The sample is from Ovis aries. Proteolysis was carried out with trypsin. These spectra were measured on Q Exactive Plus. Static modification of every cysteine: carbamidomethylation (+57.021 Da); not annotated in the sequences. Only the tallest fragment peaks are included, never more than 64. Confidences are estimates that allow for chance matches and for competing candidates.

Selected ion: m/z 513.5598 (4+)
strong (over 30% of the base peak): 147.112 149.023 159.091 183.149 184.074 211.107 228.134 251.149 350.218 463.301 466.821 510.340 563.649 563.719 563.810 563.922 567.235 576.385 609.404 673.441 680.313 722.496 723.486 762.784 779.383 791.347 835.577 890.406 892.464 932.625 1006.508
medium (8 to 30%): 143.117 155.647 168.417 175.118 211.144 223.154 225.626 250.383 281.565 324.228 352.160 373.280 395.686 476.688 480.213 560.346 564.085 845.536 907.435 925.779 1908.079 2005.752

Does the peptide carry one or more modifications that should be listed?
No modifications to list.

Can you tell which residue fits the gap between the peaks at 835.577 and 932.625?
Subtraction gives 97.048, which matches the residue mass of proline (P) (97.053).

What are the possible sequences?
VQLWQHDVIPILVHLLK [almost certain]

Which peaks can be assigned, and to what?
y1 at 147.112, Imm-W at 159.091, b2-NH3 at 211.107, b2 at 228.134, internal-IPI at 324.228, internal-LVH at 350.218, internal-HDV at 352.160, y3 at 373.280, internal-ILVH at 463.301, y8(2+) at 466.821, y4 at 510.340, y5 at 609.404, internal-PILVHL at 673.441, y6 at 722.496, y7 at 835.577, b7-NH3 at 890.406, b7 at 907.435, y8 at 932.625, b8 at 1006.508

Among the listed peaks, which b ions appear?
b2, b7 and b8.

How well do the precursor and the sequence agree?
Calculated m/z: 513.5596; error: +0.5 ppm.

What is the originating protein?
Radial spoke head 14 homolog (JEQ12_007544, A0A835ZY25), residues 262 to 278.